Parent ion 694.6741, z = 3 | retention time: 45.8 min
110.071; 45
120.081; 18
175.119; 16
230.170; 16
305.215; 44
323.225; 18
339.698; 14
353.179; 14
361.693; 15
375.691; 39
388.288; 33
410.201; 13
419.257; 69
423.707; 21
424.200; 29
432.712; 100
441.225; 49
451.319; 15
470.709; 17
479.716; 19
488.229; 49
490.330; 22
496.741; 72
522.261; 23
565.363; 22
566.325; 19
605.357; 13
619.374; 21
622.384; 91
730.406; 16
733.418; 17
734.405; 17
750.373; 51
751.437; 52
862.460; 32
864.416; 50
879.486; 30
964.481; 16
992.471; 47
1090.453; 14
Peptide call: [TMTpro]-NFS[Phospho]DNQLQEGK[TMTpro]N - firm, 99%
Modifications: a TMTpro tag on the N-terminus, phosphorylation on S3 and a TMTpro tag on K11; Formula: C73[13C]14H139N20[15N]4O32P; Mass error: -3.4 ppm; Explained intensity: 45%; Backbone bonds with an ion: 6 of 11; Protein: Transgelin-2 (TAGLN2, P37802); Position in protein: 161-172; Species: Homo sapiens; Cleavage: one end was not made by the enzyme
Annotated peaks: 120.08 = Imm-F, 305.22 = cleaved tag, 419.26 = b(1), 490.33 = int(GK[TMTpro]), 565.36 = y(2), 566.33 = b(2), 605.36 = y(3)-NH3, 619.37 = int(EGK[TMTpro]), 622.38 = y(3), 733.42 = y(4)-H2O, 734.41 = y(4)-NH3, 750.37 = b(4)-H3PO4, 862.46 = y(5)-NH3, 864.42 = b(5)-H3PO4, 879.49 = y(5), 992.47 = b(6)-H3PO4, 1090.45 = b(6)

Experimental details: The sample analysed here came from Homo sapiens. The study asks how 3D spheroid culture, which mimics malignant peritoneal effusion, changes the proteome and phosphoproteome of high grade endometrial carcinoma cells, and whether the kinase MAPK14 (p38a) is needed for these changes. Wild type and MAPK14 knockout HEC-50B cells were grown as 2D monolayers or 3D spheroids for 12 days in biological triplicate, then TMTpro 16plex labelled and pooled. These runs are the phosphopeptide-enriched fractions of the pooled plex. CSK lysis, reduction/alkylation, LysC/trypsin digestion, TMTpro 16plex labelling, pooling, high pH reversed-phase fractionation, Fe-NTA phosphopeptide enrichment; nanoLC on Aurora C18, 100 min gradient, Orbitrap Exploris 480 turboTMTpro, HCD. Experimental condition: strain: HEC-50B; material: cells; time: 12 days culture; extract: phosphopeptides (Fe-NTA enrichment); mixed conditions: wild type and MAPK14 knockout, 2D monolayer and 3D spheroid; fraction: 1. The proteins had been digested by trypsin. Which instrument and fragmentation? Orbitrap Exploris 480 and HCD.